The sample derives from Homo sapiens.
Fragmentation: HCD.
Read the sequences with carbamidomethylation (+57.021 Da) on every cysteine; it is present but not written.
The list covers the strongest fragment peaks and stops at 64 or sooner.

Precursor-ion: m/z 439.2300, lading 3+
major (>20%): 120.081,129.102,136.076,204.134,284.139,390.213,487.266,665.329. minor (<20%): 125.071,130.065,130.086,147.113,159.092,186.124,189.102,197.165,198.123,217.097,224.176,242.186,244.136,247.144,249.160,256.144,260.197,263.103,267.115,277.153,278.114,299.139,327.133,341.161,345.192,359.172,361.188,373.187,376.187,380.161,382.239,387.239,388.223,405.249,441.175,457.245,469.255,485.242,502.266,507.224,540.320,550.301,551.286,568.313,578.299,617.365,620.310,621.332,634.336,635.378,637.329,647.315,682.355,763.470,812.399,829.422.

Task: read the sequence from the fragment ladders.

The 3+ precursor at m/z 439.2300 corresponds to a neutral mass of 1314.668 Da.

Series: y; read from: C-terminus; start: water plus a proton (19.018):
y1 147.113: +128.095 = K
y2 204.134: +57.021 = G
y3 390.213: +186.079 = W
y4 487.266: +97.053 = P
y5 634.336: +147.070 = F
Remaining mass between the last y ion and MH+: 681.34 = a gap of unknown composition

Stepping through the b ions from the N-terminus, beginning from a proton (1.007):
b2 242.186: +241.179 = perhaps K + L/I (order unknown)
b3 405.249: +163.063 = Y
b4 568.313: +163.064 = Y
b5 682.355: +114.042 = N
b6 829.422: +147.067 = F

Result: [gap 241.179]YYNFPWGK, incomplete where a mass is shown.

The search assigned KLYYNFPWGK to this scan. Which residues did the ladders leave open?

KL accounts for the 241.179 gap (calc. 241.179).
Whole peptide: calculated 1314.676 Da, measured 1314.668.

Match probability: 90%
Marked peaks: 120.081 = Imm-F | 129.102 = y1-H2O | 130.086 = y1-NH3 | 136.076 = Imm-Y | 147.113 = y1 | 159.092 = Imm-W | 186.124 = y2-H2O | 204.134 = y2 | 224.176 = b2-H2O | 242.186 = b2 | 244.136 = y4 2+ | 249.160 = int LY-CO | 256.144 = int PW-CO | 277.153 = int LY | 278.114 = int YN | 284.139 = int PW | 299.139 = int YY-CO | 327.133 = int YY | 341.161 = int PWG | 359.172 = int NFP | 373.187 = y3-NH3 | 387.239 = b3-H2O | 388.223 = b3-NH3 | 390.213 = y3 | 405.249 = b3 | 441.175 = int YYN | 469.255 = y4-H2O | 487.266 = y4 | 540.320 = a4 | 550.301 = b4-H2O | 551.286 = b4-NH3 | 568.313 = b4 | 634.336 = y5 | 665.329 = b5-NH3 | 682.355 = b5 | 812.399 = b6-NH3 | 829.422 = b6